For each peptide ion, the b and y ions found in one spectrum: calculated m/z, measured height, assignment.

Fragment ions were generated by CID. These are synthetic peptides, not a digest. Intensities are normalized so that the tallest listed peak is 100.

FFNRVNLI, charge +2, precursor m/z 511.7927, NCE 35
pk 245.186 16 = y2
pk 283.148 1 = b4++
pk 295.144 13 = b2
pk 307.703 1 = y5++
pk 359.229 8 = y3
pk 389.703 8 = b6++
pk 409.187 2 = b3
pk 446.245 100 = b7++
pk 458.297 6 = y4
pk 565.288 14 = b4
pk 614.398 4 = y5
pk 664.357 26 = b5
pk 728.441 40 = y6
pk 778.399 34 = b6
pk 875.510 4 = y7
pk 891.484 32 = b7

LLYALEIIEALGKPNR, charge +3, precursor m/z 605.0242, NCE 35
pk 175.119 1 = y1
pk 227.175 6 = b2
pk 257.658 1 = y4++
pk 286.169 1 = y5++
pk 289.162 1 = y2
pk 342.711 1 = y6++
pk 378.230 1 = y7++
pk 386.215 1 = y3
pk 390.239 2 = b3
pk 442.751 1 = y8++
pk 461.276 2 = b4
pk 499.293 2 = y9++
pk 514.310 1 = y4
pk 555.835 2 = y10++
pk 571.331 1 = y5
pk 574.360 2 = b5
pk 620.356 6 = y11++
pk 676.898 10 = y12++
pk 684.415 1 = y6
pk 703.403 1 = b6
pk 712.417 14 = y13++
pk 714.429 1 = b13++
pk 755.452 1 = y7
pk 762.955 1 = b14++
pk 793.949 100 = y14++
pk 816.487 1 = b7
pk 850.491 4 = y15++
pk 884.495 1 = y8
pk 929.571 1 = b8
pk 997.579 1 = y9
pk 1058.613 1 = b9
pk 1129.650 1 = b10
pk 1242.734 1 = b11
pk 1299.756 1 = b12
pk 1352.790 1 = y12

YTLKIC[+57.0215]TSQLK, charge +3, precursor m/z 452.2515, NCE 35
pk 130.602 1 = y2++
pk 147.113 1 = y1
pk 238.147 2 = y4++
pk 260.197 1 = y2
pk 265.118 15 = b2
pk 288.671 1 = y5++
pk 310.194 1 = b5++
pk 368.687 2 = y6++
pk 378.202 1 = b3
pk 388.255 1 = y3
pk 390.210 2 = b6++
pk 425.229 2 = y7++
pk 440.733 25 = b7++
pk 475.287 3 = y4
pk 484.250 1 = b8++
pk 506.297 1 = b4
pk 545.818 100 = y9++
pk 548.279 1 = b9++
pk 576.335 5 = y5
pk 596.342 39 = y10++
pk 604.821 1 = b10++
pk 619.381 1 = b5
pk 736.366 2 = y6
pk 779.412 1 = b6
pk 849.450 4 = y7
pk 880.460 1 = b7
pk 967.492 1 = b8
pk 977.545 1 = y8
pk 1090.629 1 = y9
pk 1095.550 1 = b9

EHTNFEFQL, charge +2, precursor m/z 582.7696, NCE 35
pk 260.160 10 = y2
pk 267.109 1 = b2
pk 315.138 1 = b5++
pk 368.156 1 = b3
pk 379.659 1 = b6++
pk 407.229 17 = y3
pk 453.193 34 = b7++
pk 482.199 3 = b4
pk 517.222 100 = b8++
pk 536.271 7 = y4
pk 629.268 16 = b5
pk 683.340 2 = y5
pk 758.310 51 = b6
pk 797.383 1 = y6
pk 898.430 1 = y7
pk 905.379 25 = b7
pk 1033.437 14 = b8
pk 1035.489 1 = y8

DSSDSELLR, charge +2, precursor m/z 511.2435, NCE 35
pk 175.119 21 = y1
pk 203.066 16 = b2
pk 288.203 18 = y2
pk 290.098 2 = b3
pk 309.184 1 = y5++
pk 366.698 1 = y6++
pk 401.287 100 = y3
pk 405.125 9 = b4
pk 410.214 9 = y7++
pk 453.730 5 = y8++
pk 492.157 6 = b5
pk 530.330 15 = y4
pk 617.362 30 = y5
pk 621.200 5 = b6
pk 732.389 28 = y6
pk 734.284 10 = b7
pk 819.421 58 = y7
pk 847.368 15 = b8
pk 906.453 1 = y8

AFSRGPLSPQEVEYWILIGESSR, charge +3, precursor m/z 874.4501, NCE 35
pk 262.151 2 = y2
pk 306.145 1 = b3
pk 308.664 1 = b6++
pk 349.183 10 = y3
pk 381.211 1 = y7++
pk 408.722 1 = b8++
pk 457.248 1 = b9++
pk 462.246 1 = b4
pk 478.226 27 = y4
pk 519.267 1 = b5
pk 521.277 1 = b10++
pk 535.247 63 = y5
pk 585.799 2 = b11++
pk 612.325 2 = y10++
pk 616.320 1 = b6
pk 635.333 4 = b12++
pk 648.331 34 = y6
pk 676.846 1 = y11++
pk 699.854 7 = b13++
pk 726.380 1 = y12++
pk 729.404 4 = b7
pk 761.415 24 = y7
pk 781.386 16 = b14++
pk 790.901 2 = y13++
pk 816.436 6 = b8
pk 854.931 3 = y14++
pk 903.457 3 = y15++
pk 930.968 39 = b16++
pk 946.973 3 = y16++
pk 1003.515 1 = y17++
pk 1041.548 1 = b10
pk 1044.052 100 = b18++
pk 1052.042 1 = y18++
pk 1060.579 11 = y9
pk 1080.552 2 = y19++
pk 1158.603 1 = y20++
pk 1170.590 2 = b11
pk 1202.119 1 = y21++
pk 1223.642 8 = y10
pk 1224.116 8 = b22++
pk 1269.659 2 = b12
pk 1275.653 1 = y22++
pk 1352.684 3 = y11
pk 1398.701 2 = b13
pk 1561.765 1 = b14
pk 1580.796 1 = y13
pk 1747.844 1 = b15
pk 1805.907 1 = y15
pk 1860.928 1 = b16
pk 1974.012 1 = b17

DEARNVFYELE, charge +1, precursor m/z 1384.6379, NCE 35
pk 472.215 9 = b4
pk 553.250 6 = y4
pk 586.258 7 = b5
pk 685.326 6 = b6
pk 700.319 4 = y5
pk 799.387 5 = y6
pk 832.395 7 = b7
pk 913.430 1 = y7
pk 995.458 10 = b8
pk 1069.531 3 = y8
pk 1124.501 56 = b9
pk 1140.568 100 = y9
pk 1237.585 13 = b10
pk 1269.611 41 = y10

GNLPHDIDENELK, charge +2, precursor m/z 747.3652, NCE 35
pk 260.197 5 = y2
pk 285.156 2 = b3
pk 374.180 1 = y6++
pk 374.193 1 = b7++
pk 382.208 1 = b4
pk 389.239 2 = y3
pk 488.235 4 = y8++
pk 496.228 2 = b9++
pk 503.282 6 = y4
pk 519.267 4 = b5
pk 553.249 2 = b10++
pk 556.765 14 = y9++
pk 605.291 100 = y10++
pk 617.770 7 = b11++
pk 632.325 15 = y5
pk 634.294 9 = b6
pk 661.833 19 = y11++
pk 674.312 6 = b12++
pk 718.854 11 = y12++
pk 860.436 12 = y7
pk 862.405 8 = b8
pk 975.463 23 = y8
pk 991.448 6 = b9
pk 1105.491 3 = b10
pk 1112.522 11 = y9
pk 1209.575 25 = y10
pk 1234.533 8 = b11
pk 1322.659 1 = y11
pk 1347.618 9 = b12

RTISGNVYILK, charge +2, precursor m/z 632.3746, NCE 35
pk 258.150 1 = b5++
pk 258.156 1 = b2
pk 260.197 25 = y2
pk 315.172 1 = b6++
pk 318.210 1 = y5++
pk 364.706 9 = b7++
pk 371.240 2 = b3
pk 373.281 11 = y3
pk 375.231 1 = y6++
pk 446.238 15 = b8++
pk 458.272 2 = b4
pk 502.780 9 = b9++
pk 515.294 2 = b5
pk 536.344 11 = y4
pk 554.324 1 = y10++
pk 559.322 2 = b10++
pk 629.337 1 = b6
pk 635.413 1 = y5
pk 728.405 56 = b7
pk 749.456 1 = y6
pk 806.477 1 = y7
pk 891.468 79 = b8
pk 893.509 3 = y8
pk 1004.552 100 = b9
pk 1006.593 3 = y9
pk 1107.641 6 = y10
pk 1117.636 53 = b10

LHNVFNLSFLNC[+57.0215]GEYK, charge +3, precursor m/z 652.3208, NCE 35
pk 220.113 1 = y3++
pk 251.150 2 = b2
pk 306.169 1 = b5++
pk 310.176 18 = y2
pk 363.190 2 = b6++
pk 365.193 1 = b3
pk 385.661 8 = y6++
pk 419.732 14 = b7++
pk 439.219 6 = y3
pk 442.203 17 = y7++
pk 463.248 27 = b8++
pk 464.262 4 = b4
pk 496.240 18 = y4
pk 515.737 36 = y8++
pk 536.782 36 = b9++
pk 559.253 22 = y9++
pk 593.324 88 = b10++
pk 611.330 6 = b5
pk 615.795 3 = y10++
pk 656.271 1 = y5
pk 725.373 13 = b6
pk 746.350 2 = y12++
pk 770.314 100 = y6
pk 795.885 1 = y13++
pk 838.457 17 = b7
pk 852.906 1 = y14++
pk 883.398 50 = y7
pk 925.489 20 = b8
pk 1030.466 30 = y8
pk 1072.557 18 = b9
pk 1117.498 15 = y9
pk 1185.641 4 = b10
pk 1230.582 1 = y10
pk 1299.684 1 = b11

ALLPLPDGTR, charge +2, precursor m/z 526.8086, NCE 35
pk 175.119 1 = y1
pk 185.128 12 = b2
pk 273.138 1 = y5++
pk 276.167 1 = y2
pk 298.213 29 = b3
pk 329.680 1 = y6++
pk 333.188 1 = y3
pk 378.206 38 = y7++
pk 395.265 1 = b4
pk 434.748 40 = y8++
pk 448.215 1 = y4
pk 491.290 1 = y9++
pk 508.349 6 = b5
pk 545.268 9 = y5
pk 605.402 1 = b6
pk 658.352 1 = y6
pk 720.429 1 = b7
pk 755.405 100 = y7
pk 777.451 1 = b8
pk 868.489 4 = y8
pk 878.498 1 = b9